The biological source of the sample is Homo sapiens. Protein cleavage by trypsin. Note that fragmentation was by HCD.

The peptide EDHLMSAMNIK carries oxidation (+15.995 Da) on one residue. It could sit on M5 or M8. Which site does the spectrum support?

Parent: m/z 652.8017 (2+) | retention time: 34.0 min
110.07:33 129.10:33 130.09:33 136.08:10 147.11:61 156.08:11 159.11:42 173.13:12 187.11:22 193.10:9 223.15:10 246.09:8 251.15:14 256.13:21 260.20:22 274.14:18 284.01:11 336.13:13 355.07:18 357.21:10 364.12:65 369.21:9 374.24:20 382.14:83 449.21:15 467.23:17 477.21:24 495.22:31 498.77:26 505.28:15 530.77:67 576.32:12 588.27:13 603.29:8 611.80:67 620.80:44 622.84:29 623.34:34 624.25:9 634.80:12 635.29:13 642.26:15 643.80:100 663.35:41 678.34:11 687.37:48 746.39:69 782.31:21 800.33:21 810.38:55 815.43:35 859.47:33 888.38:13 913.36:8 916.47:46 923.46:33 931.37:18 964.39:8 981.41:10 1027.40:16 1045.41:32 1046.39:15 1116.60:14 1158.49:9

The modification lies on M5, hence EDHLM[Oxidation]SAMNIK. Putting the modification on M5 matches b5 at 642.26, y6 at 663.35 and b7 at 800.33; putting it on M8 does not.

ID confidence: 0.99
Matched peaks: precursor-H2O²⁺ at 643.80, b3 at 382.14, y7-CH4SO at 746.39, y9²⁺ at 530.77, b3-H2O at 364.12, y1 at 147.11, y7 at 810.38, precursor-CH4SO²⁺ at 620.80, y6 at 663.35, y1-H2O at 129.10, y8-CH4SO at 859.47, y8 at 923.46, imm H at 110.07, y1-NH3 at 130.09, b9 at 1045.41, b4 at 495.22, y9-CH4SO²⁺ at 498.77, b4-H2O at 477.21, y2 at 260.20, b7 at 800.33, b7-H2O at 782.31, y3 at 374.24, b8 at 931.37, a4 at 467.23, b9-H2O at 1027.40, b5 at 642.26, y4 at 505.28, internal HL at 251.15, y5 at 576.32, y3-NH3 at 357.21, b9-CH4SO at 981.41, internal HL-CO at 223.15, b10 at 1158.49, b5-H2O at 624.25, b8-H2O at 913.36, internal MN at 246.09